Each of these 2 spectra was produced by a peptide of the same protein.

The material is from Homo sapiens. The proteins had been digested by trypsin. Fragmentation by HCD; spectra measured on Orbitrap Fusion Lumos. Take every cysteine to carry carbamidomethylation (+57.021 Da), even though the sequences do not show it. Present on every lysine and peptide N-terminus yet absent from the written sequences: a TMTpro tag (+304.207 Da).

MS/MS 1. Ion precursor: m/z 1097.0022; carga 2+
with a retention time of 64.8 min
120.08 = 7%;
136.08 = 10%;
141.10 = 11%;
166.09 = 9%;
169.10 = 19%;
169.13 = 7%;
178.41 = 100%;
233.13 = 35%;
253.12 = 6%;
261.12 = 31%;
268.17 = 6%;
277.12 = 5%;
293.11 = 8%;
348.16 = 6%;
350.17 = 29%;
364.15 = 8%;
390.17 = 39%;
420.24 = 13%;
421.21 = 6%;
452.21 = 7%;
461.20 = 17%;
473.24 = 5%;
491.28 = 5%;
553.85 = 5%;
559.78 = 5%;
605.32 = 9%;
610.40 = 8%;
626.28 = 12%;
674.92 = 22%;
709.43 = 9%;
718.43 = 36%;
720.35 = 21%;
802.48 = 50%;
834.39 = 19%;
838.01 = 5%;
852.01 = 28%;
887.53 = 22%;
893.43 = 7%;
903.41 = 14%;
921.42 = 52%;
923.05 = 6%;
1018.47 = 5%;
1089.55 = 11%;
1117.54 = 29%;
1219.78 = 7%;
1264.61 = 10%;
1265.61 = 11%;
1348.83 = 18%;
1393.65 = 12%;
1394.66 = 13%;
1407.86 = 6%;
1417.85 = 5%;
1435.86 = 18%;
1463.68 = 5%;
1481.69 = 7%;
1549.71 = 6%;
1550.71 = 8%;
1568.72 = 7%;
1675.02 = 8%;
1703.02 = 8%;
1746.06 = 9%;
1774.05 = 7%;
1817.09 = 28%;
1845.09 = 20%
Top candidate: DANDNSPVFESSPYEAF
ID confidence: almost certain
Peak labels:
120.08 = 7% <imm(F)>;
136.08 = 10% <imm(Y)>;
141.10 = 11% <?>;
166.09 = 9% <y1>;
169.10 = 19% <?>;
169.13 = 7% <?>;
178.41 = 100% <?>;
233.13 = 35% <?>;
253.12 = 6% <?>;
261.12 = 31% <?>;
268.17 = 6% <?>;
277.12 = 5% <?>;
293.11 = 8% <?>;
348.16 = 6% <y3-H2O>;
350.17 = 29% <?>;
364.15 = 8% <internal-FES>;
390.17 = 39% <internal-PYE>;
420.24 = 13% <b1>;
421.21 = 6% <?>;
452.21 = 7% <?>;
461.20 = 17% <internal-PYEA>;
473.24 = 5% <internal-PVFE>;
491.28 = 5% <b2>;
553.85 = 5% <?>;
559.78 = 5% <?>;
605.32 = 9% <b3>;
610.40 = 8% <?>;
626.28 = 12% <y5>;
674.92 = 22% <?>;
709.43 = 9% <?>;
718.43 = 36% <?>;
720.35 = 21% <b4>;
802.48 = 50% <?>;
834.39 = 19% <b5>;
838.01 = 5% <?>;
852.01 = 28% <?>;
887.53 = 22% <?>;
893.43 = 7% <a6>;
903.41 = 14% <b6-H2O>;
921.42 = 52% <b6>;
923.05 = 6% <?>;
1018.47 = 5% <b7>;
1089.55 = 11% <a8>;
1117.54 = 29% <b8>;
1219.78 = 7% <?>;
1264.61 = 10% <b9>;
1265.61 = 11% <b9 M+1>;
1348.83 = 18% <?>;
1393.65 = 12% <b10>;
1394.66 = 13% <b10 M+1>;
1407.86 = 6% <?>;
1417.85 = 5% <?>;
1435.86 = 18% <?>;
1463.68 = 5% <?>;
1481.69 = 7% <?>;
1549.71 = 6% <b12-H2O>;
1550.71 = 8% <b12-H2O M+1>;
1568.72 = 7% <?>;
1675.02 = 8% <?>;
1703.02 = 8% <?>;
1746.06 = 9% <?>;
1774.05 = 7% <?>;
1817.09 = 28% <?>;
1845.09 = 20% <?>

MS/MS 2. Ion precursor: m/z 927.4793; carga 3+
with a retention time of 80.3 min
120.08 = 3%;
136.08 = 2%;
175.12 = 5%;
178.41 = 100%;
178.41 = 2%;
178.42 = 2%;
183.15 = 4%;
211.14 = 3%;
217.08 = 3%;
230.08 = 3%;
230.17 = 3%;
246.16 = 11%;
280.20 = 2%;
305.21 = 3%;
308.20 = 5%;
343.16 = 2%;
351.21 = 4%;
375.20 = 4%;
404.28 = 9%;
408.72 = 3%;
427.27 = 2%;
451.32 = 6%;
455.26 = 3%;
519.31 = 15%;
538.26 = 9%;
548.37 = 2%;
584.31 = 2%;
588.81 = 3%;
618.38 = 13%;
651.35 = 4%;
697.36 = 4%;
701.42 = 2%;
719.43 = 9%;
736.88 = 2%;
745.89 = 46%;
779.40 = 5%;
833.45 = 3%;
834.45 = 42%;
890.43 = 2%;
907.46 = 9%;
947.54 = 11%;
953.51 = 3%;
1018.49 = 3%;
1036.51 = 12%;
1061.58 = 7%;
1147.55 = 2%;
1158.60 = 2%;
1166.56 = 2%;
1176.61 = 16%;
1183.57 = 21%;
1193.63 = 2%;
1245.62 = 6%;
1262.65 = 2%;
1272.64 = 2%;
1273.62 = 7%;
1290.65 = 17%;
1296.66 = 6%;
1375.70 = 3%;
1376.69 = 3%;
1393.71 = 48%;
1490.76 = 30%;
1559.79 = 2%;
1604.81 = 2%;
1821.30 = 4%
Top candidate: VDVTDLNDNPPLFEQQIYEAR
ID confidence: highly likely
Peak labels:
120.08 = 3% <imm(F)>;
136.08 = 2% <imm(Y)>;
175.12 = 5% <y1>;
178.41 = 100% <?>;
178.41 = 2% <?>;
178.42 = 2% <?>;
183.15 = 4% <internal-PL-CO>;
211.14 = 3% <internal-PL>;
217.08 = 3% <internal-TD>;
230.08 = 3% <internal-ND>;
230.17 = 3% <?>;
246.16 = 11% <y2>;
280.20 = 2% <?>;
305.21 = 3% <tag ion>;
308.20 = 5% <internal-PPL>;
343.16 = 2% <internal-DLN>;
351.21 = 4% <?>;
375.20 = 4% <y3>;
404.28 = 9% <b1>;
408.72 = 3% <?>;
427.27 = 2% <?>;
451.32 = 6% <?>;
455.26 = 3% <internal-PPLF>;
519.31 = 15% <b2>;
538.26 = 9% <y4>;
548.37 = 2% <?>;
584.31 = 2% <internal-PPLFE>;
588.81 = 3% <?>;
618.38 = 13% <b3>;
651.35 = 4% <y5>;
697.36 = 4% <y11 2+>;
701.42 = 2% <b4-H2O>;
719.43 = 9% <b4>;
736.88 = 2% <y12-H2O 2+>;
745.89 = 46% <y12 2+>;
779.40 = 5% <y6>;
833.45 = 3% <?>;
834.45 = 42% <b5>;
890.43 = 2% <y7-NH3>;
907.46 = 9% <y7>;
947.54 = 11% <b6>;
953.51 = 3% <?>;
1018.49 = 3% <y8-H2O>;
1036.51 = 12% <y8>;
1061.58 = 7% <b7>;
1147.55 = 2% <?>;
1158.60 = 2% <b8-H2O>;
1166.56 = 2% <y9-NH3>;
1176.61 = 16% <b8>;
1183.57 = 21% <y9>;
1193.63 = 2% <?>;
1245.62 = 6% <?>;
1262.65 = 2% <a9>;
1272.64 = 2% <b9-H2O>;
1273.62 = 7% <b9-NH3>;
1290.65 = 17% <b9>;
1296.66 = 6% <y10>;
1375.70 = 3% <y11-H2O>;
1376.69 = 3% <y11-NH3>;
1393.71 = 48% <y11>;
1490.76 = 30% <y12>;
1559.79 = 2% <?>;
1604.81 = 2% <y13>;
1821.30 = 4% <?>

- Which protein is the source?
  Protocadherin Fat 1 (FAT1, Q14517).